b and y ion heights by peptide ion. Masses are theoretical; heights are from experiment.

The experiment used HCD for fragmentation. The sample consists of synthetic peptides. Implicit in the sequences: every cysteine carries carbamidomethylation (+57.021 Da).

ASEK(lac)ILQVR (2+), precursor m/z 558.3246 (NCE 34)
159.076 ... 24 [b2]
175.119 ... 48 [y1]
274.187 ... 19 [y2]
288.119 ... 2 [b3]
402.246 ... 39 [y3]
414.769 ... 7 [y6^2]
488.235 ... 13 [b4]
515.330 ... 100 [y4]
601.319 ... 2 [b5]
628.414 ... 99 [y5]
828.530 ... 57 [y6]
957.573 ... 30 [y7]
1044.605 ... 5 [y8]

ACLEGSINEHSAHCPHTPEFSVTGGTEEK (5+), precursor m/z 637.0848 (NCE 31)
147.113 ... 17 [y1]
203.103 ... 1 [y3^2]
232.075 ... 85 [b2]
276.155 ... 8 [y2]
310.648 ... 2 [y6^2]
345.159 ... 19 [b3]
361.172 ... 30 [y7^2]
405.198 ... 4 [y3]
474.202 ... 11 [b4]
506.246 ... 11 [y4]
556.245 ... 4 [b10^2]
563.267 ... 35 [y5]
618.255 ... 1 [b6]
620.289 ... 100 [y6]
638.288 ... 98 [y17^3]
690.978 ... 3 [y19^3]
703.810 ... 3 [b13^2]
709.971 ... 3 [b19^3]
721.336 ... 71 [y7]
731.339 ... 2 [b7]
736.664 ... 2 [y20^3]
758.993 ... 4 [b20^3]
779.678 ... 1 [y21^3]
808.384 ... 5 [y15^2]
820.405 ... 10 [y8]
903.405 ... 3 [y25^3]
907.437 ... 9 [y9]
951.404 ... 3 [b17^2]
974.425 ... 1 [b9]
1012.435 ... 3 [b28^3]
1035.963 ... 2 [y19^2]
1037.458 ... 3 [y28^3]
1054.505 ... 1 [y10]
1137.986 ... 2 [b20^2]
1181.502 ... 1 [b21^2]
1198.516 ... 2 [b11]
1381.648 ... 1 [y13]
1566.642 ... 1 [b14]

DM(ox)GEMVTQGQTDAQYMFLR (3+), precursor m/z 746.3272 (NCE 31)
175.119 ... 86 [y1]
263.070 ... 19 [b2]
288.203 ... 25 [y2]
320.091 ... 14 [b3]
365.191 ... 3 [y5^2]
435.271 ... 43 [y3]
449.134 ... 38 [b4]
522.253 ... 6 [y8^2]
566.312 ... 50 [y4]
580.174 ... 14 [b5]
665.316 ... 3 [y11^2]
679.243 ... 34 [b6]
729.375 ... 100 [y5]
780.290 ... 9 [b7]
857.434 ... 42 [y6]
908.349 ... 12 [b8]
928.471 ... 60 [y7]
965.370 ... 2 [b9]
1043.498 ... 51 [y8]
1093.429 ... 1 [b10]
1144.546 ... 23 [y9]
1272.604 ... 2 [y10]
1329.626 ... 8 [y11]
1457.684 ... 3 [y12]

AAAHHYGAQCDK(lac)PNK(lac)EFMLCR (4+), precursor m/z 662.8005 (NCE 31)
143.081 ... 24 [b2]
175.119 ... 100 [y1]
214.119 ... 9 [b3]
244.622 ... 7 [b5^2]
326.154 ... 4 [b6^2]
335.150 ... 1 [y2]
351.178 ... 6 [b4]
354.664 ... 13 [b7^2]
390.183 ... 8 [b8^2]
454.212 ... 49 [b9^2]
488.236 ... 28 [b5]
579.274 ... 1 [y4]
581.262 ... 8 [y12^3]
585.276 ... 6 [y8^2]
633.802 ... 2 [y9^2]
647.627 ... 2 [y14^3]
651.300 ... 21 [b6]
708.321 ... 10 [b7]
733.860 ... 6 [y10^2]
779.358 ... 22 [b8]
791.374 ... 2 [y11^2]
797.347 ... 2 [b14^2]
812.361 ... 1 [y18^3]
855.385 ... 1 [y6]
871.389 ... 2 [y12^2]
907.417 ... 34 [b9]
935.418 ... 3 [y13^2]
1055.501 ... 6 [y7]
1100.981 ... 5 [b18^2]
1149.509 ... 2 [y17^2]
1169.544 ... 3 [y8]
1237.538 ... 2 [b20^2]

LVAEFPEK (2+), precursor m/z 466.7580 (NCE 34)
147.113 ... 21 [y1]
213.160 ... 20 [b2]
276.155 ... 6 [y2]
373.208 ... 100 [y3]
520.277 ... 35 [y4]
560.308 ... 2 [b5]
649.319 ... 12 [y5]
720.356 ... 62 [y6]
819.425 ... 13 [y7]

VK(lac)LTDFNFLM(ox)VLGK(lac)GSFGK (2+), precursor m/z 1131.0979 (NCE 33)
147.113 ... 6 [y1]
204.134 ... 15 [y2]
300.192 ... 100 [b2]
351.203 ... 20 [y3]
413.276 ... 24 [b3]
438.235 ... 12 [y4]
495.256 ... 44 [y5]
514.324 ... 5 [b4]
695.372 ... 13 [y6]
752.394 ... 60 [y7]
865.478 ... 36 [y8]
964.546 ... 17 [y9]
1111.582 ... 10 [y10]
1224.666 ... 14 [y11]
1371.734 ... 8 [y12]
1485.777 ... 7 [y13]
1632.845 ... 9 [y14]

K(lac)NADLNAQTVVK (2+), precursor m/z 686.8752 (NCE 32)
147.113 ... 67 [y1]
246.181 ... 54 [y2]
315.166 ... 100 [b2]
345.250 ... 22 [y3]
380.222 ... 1 [y7^2]
386.203 ... 46 [b3]
436.764 ... 1 [y8^2]
446.297 ... 34 [y4]
494.277 ... 1 [y9^2]
501.230 ... 32 [b4]
514.754 ... 9 [b9^2]
574.356 ... 15 [y5]
614.314 ... 17 [b5]
645.393 ... 36 [y6]
728.357 ... 11 [b6]
759.436 ... 56 [y7]
799.394 ... 11 [b7]
872.520 ... 47 [y8]
927.453 ... 7 [b8]
987.547 ... 56 [y9]
1028.501 ... 1 [b9]
1058.584 ... 89 [y10]
1127.569 ... 1 [b10]
1172.627 ... 40 [y11]

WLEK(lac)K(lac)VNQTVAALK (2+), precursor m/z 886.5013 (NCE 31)
147.113 ... 65 [y1]
260.197 ... 35 [y2]
300.171 ... 22 [b2]
331.234 ... 30 [y3]
402.271 ... 33 [y4]
429.213 ... 40 [b3]
472.282 ... 14 [y9^2]
572.340 ... 2 [y10^2]
585.811 ... 8 [b8^2]
602.387 ... 17 [y6]
629.329 ... 15 [b4]
730.446 ... 7 [y7]
793.462 ... 1 [y13^2]
813.448 ... 9 [b13^2]
829.445 ... 14 [b5]
844.489 ... 100 [y8]
928.514 ... 5 [b6]
943.557 ... 41 [y9]
1143.673 ... 43 [y10]
1170.615 ... 1 [b8]
1271.663 ... 2 [b9]
1343.789 ... 14 [y11]
1370.731 ... 14 [b10]

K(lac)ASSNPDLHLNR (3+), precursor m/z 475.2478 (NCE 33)
175.119 ... 38 [y1]
180.100 ... 1 [b3^2]
270.156 ... 34 [y4^2]
272.160 ... 35 [b2]
289.162 ... 24 [y2]
326.698 ... 26 [y5^2]
359.193 ... 18 [b3]
384.212 ... 7 [y6^2]
402.246 ... 59 [y3]
432.738 ... 80 [y7^2]
446.225 ... 2 [b4]
489.759 ... 13 [y8^2]
533.275 ... 4 [y9^2]
539.305 ... 75 [y4]
560.267 ... 16 [b5]
568.291 ... 6 [b10^2]
576.791 ... 13 [y10^2]
612.310 ... 9 [y11^2]
652.389 ... 67 [y5]
767.416 ... 26 [y6]
772.347 ... 3 [b7]
864.469 ... 100 [y7]
978.512 ... 10 [y8]
1065.544 ... 5 [y9]
1152.576 ... 1 [y10]

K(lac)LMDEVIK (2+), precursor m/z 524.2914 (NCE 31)
147.113 ... 100 [y1]
260.197 ... 45 [y2]
302.171 ... 26 [y5^2]
314.207 ... 44 [b2]
359.265 ... 9 [y3]
424.233 ... 1 [y7^2]
445.248 ... 12 [b3]
488.308 ... 52 [y4]
560.275 ... 3 [b4]
603.335 ... 17 [y5]
689.317 ... 13 [b5]
734.375 ... 86 [y6]
847.459 ... 40 [y7]

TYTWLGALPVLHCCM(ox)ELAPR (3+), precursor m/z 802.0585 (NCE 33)
175.119 ... 45 [y1]
265.118 ... 100 [b2]
272.172 ... 49 [y2]
343.209 ... 16 [y3]
366.166 ... 65 [b3]
456.293 ... 23 [y4]
906.472 ... 17 [b8]
1003.525 ... 20 [b9]

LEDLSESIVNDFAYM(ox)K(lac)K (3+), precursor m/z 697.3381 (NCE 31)
147.113 ... 34 [y1]
243.134 ... 46 [b2]
347.229 ... 34 [y2]
358.161 ... 76 [b3]
471.245 ... 8 [b4]
494.264 ... 66 [y3]
558.277 ... 9 [b5]
602.289 ... 13 [y9^2]
657.328 ... 73 [y4]
687.320 ... 19 [b6]
702.347 ... 5 [y11^2]
728.365 ... 100 [y5]
774.352 ... 20 [b7]
875.433 ... 35 [y6]
887.436 ... 5 [b8]
924.440 ... 8 [y15^2]
986.504 ... 11 [b9]
990.460 ... 22 [y7]
1104.503 ... 45 [y8]
1203.571 ... 14 [y9]
1215.574 ... 7 [b11]

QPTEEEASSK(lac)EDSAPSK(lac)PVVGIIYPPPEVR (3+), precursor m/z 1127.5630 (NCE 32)
175.119 ... 11 [y1]
202.119 ... 5 [y3^2]
226.119 ... 6 [b2]
250.645 ... 3 [y4^2]
274.187 ... 10 [y2]
299.171 ... 2 [y5^2]
327.166 ... 1 [b3]
347.698 ... 3 [y6^2]
429.229 ... 1 [y7^2]
485.771 ... 1 [y8^2]
500.283 ... 6 [y4]
585.251 ... 2 [b5]
597.336 ... 9 [y5]
620.358 ... 1 [y11^2]
644.781 ... 1 [b11^2]
694.388 ... 100 [y6]
702.294 ... 1 [b12^2]
714.294 ... 3 [b6]
718.419 ... 4 [y13^2]
745.810 ... 1 [b13^2]
781.329 ... 1 [b14^2]
785.331 ... 3 [b7]
818.477 ... 1 [y14^2]
857.452 ... 35 [y7]
872.363 ... 2 [b8]
873.371 ... 2 [b16^2]
910.519 ... 14 [y16^2]
970.536 ... 17 [y8]
973.429 ... 1 [b17^2]
989.554 ... 1 [y18^2]
1021.955 ... 1 [b18^2]
1083.620 ... 8 [y9]
1140.641 ... 22 [y10]
1149.535 ... 2 [b21^2]
1159.511 ... 1 [b10]
1239.710 ... 6 [y11]
1262.619 ... 1 [b23^2]
1288.554 ... 1 [b11]
1338.778 ... 1 [y12]
1344.150 ... 2 [b24^2]
1403.581 ... 2 [b12]
1435.831 ... 34 [y13]
1490.613 ... 1 [b13]
1527.761 ... 1 [y27^2]
1561.650 ... 9 [b14]
1635.947 ... 1 [y14]
1745.735 ... 1 [b16]
1820.032 ... 4 [y16]
1945.851 ... 1 [b17]

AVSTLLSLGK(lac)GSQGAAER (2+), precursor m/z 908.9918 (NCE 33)
171.113 ... 15 [b2]
175.119 ... 100 [y1]
258.145 ... 28 [b3]
304.162 ... 34 [y2]
375.199 ... 67 [y3]
775.369 ... 77 [y8]
975.485 ... 8 [y9]
1032.507 ... 28 [y10]